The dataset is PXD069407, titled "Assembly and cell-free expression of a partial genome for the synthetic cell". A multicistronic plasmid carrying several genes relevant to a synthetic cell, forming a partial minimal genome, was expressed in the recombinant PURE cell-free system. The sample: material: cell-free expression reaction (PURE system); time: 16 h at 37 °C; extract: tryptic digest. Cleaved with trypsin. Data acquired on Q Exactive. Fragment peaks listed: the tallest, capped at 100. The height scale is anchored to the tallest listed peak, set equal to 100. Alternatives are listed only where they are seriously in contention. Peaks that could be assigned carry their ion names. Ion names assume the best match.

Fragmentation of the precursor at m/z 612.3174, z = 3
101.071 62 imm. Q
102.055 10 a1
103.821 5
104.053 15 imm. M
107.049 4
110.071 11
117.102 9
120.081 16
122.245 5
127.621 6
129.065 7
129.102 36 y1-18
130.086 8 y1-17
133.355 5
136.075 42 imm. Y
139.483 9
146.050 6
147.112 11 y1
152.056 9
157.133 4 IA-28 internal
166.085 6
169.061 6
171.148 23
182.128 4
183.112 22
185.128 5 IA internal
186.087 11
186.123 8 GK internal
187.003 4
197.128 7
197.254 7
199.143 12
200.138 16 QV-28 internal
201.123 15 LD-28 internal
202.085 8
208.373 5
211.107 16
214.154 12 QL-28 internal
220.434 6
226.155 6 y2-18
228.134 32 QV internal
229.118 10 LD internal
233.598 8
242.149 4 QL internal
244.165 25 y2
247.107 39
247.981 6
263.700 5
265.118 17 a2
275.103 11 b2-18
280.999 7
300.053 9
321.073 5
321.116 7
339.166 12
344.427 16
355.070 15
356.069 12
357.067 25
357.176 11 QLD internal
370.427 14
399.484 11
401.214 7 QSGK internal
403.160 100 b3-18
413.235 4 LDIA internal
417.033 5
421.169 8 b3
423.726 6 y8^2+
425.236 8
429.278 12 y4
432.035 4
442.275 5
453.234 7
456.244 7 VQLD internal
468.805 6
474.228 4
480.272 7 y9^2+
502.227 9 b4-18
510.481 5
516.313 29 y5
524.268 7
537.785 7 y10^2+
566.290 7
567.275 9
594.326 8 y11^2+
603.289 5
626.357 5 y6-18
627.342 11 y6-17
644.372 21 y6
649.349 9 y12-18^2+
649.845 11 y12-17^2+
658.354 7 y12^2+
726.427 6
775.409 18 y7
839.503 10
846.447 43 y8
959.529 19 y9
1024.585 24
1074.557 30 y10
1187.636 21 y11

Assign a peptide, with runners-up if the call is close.
EYQVQLDIAMQSGKPK
P(correct): 99%
Other candidates: none in contention

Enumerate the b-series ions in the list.
b3.

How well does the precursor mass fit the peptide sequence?
A theoretical m/z of 612.3171 puts the error at +0.5 ppm.

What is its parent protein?
Elongation factor Ts (tsf, P0A6P3, Escherichia coli), residues 194 to 209.

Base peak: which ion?
The signal at m/z 403.160 is annotated b3-18: the first 3 residues (EYQ), charge 1+ after loss of water.